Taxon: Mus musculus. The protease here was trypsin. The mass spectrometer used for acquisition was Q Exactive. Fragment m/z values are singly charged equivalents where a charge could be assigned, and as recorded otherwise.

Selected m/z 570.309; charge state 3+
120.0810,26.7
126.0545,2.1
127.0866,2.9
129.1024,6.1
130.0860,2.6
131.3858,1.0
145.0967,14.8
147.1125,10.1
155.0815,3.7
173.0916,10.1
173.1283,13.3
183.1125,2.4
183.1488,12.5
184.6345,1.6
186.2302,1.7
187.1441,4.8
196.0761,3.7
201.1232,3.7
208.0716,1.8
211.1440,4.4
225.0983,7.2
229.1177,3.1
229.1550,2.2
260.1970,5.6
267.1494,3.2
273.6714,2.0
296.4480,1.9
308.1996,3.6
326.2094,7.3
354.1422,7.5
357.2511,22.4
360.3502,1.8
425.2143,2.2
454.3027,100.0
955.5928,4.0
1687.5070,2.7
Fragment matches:
mz,ion
147.1125,y(1)+
260.1970,y(2)+
357.2511,y(3)+
454.3027,y(4)+
955.5928,y(9)+
173.0916,b(2)+
129.1024,y(1)-H2O+
130.0860,y(1)-NH3+
326.2094,y(6)-NH3++
155.0815,b(2)-H2O+
145.0967,a(2)+
173.1283,internal-TV-CO
183.1125,internal-TV-H2O
183.1488,internal-LP-CO
201.1232,internal-TV
211.1440,internal-LP
225.0983,internal-SH
229.1177,internal-VE
308.1996,internal-LPP
354.1422,internal-ESH
What it could be: {"ATVESHESSLTLPPIK": "highly likely"}
Modifications: none; Elemental formula: C75H125N19O26; Calculated mass: 1707.9043 Da; Measured neutral mass: 1707.905 Da